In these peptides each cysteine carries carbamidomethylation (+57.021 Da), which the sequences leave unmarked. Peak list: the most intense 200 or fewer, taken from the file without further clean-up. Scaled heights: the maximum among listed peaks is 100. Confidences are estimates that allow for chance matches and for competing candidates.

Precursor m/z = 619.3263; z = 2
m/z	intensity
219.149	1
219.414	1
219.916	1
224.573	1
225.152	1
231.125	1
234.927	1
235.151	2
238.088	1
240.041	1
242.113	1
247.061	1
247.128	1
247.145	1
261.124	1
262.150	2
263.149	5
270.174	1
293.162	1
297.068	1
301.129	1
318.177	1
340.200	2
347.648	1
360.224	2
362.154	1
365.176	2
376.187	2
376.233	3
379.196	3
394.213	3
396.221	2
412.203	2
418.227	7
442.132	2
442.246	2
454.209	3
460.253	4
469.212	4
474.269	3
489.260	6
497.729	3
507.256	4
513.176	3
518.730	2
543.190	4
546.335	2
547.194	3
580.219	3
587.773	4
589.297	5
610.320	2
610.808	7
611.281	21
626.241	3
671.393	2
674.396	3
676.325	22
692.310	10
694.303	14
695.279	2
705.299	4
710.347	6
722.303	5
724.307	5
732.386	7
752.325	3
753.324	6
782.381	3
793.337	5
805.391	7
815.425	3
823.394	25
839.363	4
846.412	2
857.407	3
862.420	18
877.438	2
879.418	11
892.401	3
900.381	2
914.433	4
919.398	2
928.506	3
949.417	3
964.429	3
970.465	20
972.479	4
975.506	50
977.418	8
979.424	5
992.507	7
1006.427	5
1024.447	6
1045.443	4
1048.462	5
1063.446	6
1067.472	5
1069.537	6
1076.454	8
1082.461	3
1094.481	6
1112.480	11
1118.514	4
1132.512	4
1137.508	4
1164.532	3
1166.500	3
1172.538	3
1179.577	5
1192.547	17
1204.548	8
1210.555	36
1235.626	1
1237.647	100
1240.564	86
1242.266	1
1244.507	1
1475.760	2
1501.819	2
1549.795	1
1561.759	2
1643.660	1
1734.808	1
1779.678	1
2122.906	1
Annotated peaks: nothing assigned
Ranking: not identified
Observed mass: 1236.638 Da

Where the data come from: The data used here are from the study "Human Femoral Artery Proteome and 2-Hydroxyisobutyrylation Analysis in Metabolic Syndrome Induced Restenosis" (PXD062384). This one is from Homo sapiens. The proteins had been digested by trypsin. Acquisition was done on timsTOF Pro. Where isotope peaks gave a fragment's charge, it was converted to its singly charged m/z.